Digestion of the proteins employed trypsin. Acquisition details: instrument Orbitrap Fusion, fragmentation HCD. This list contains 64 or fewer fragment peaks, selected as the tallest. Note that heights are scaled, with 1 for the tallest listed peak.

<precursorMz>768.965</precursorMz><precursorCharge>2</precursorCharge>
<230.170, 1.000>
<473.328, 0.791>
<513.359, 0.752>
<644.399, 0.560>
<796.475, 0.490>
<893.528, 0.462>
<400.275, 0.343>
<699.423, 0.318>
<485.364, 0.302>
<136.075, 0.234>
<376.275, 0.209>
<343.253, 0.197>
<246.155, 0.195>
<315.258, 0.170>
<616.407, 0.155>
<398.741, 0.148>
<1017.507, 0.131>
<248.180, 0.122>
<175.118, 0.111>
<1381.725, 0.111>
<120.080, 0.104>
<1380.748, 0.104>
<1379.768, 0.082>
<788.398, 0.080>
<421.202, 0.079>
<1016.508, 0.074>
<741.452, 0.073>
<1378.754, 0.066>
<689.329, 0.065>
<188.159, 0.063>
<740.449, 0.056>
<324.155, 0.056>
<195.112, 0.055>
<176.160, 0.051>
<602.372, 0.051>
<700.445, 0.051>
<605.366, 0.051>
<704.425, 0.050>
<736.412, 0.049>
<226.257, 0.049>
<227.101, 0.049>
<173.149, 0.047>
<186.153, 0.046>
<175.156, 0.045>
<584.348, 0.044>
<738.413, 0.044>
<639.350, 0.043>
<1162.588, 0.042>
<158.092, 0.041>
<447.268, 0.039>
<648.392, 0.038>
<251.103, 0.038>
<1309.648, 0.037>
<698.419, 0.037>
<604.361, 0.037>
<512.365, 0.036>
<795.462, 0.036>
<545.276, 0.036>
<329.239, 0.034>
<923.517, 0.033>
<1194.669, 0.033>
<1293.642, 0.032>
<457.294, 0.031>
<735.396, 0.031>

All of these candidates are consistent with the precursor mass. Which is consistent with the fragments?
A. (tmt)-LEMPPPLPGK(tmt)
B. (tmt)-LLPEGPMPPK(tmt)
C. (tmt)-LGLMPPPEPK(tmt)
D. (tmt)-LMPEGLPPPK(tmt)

Answer: C
Ion matches (b and y): 3 for A, 4 for B, 14 for C and 4 for D.

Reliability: 99%
Peak assignments: PP internal (195.112), PE internal (227.101), whole tag (230.170), a1 (315.258), PPE internal (324.155), b1 (343.253), y1 (376.275), y5++ (398.741), b2 (400.275), y6++ (447.268), y2 (473.328), a3 (485.364), b3 (513.359), y3 (602.372), a4 (616.407), b4 (644.399), y4 (699.423), b5 (741.452), y5 (796.475), y6 (893.528), y9 (1194.669)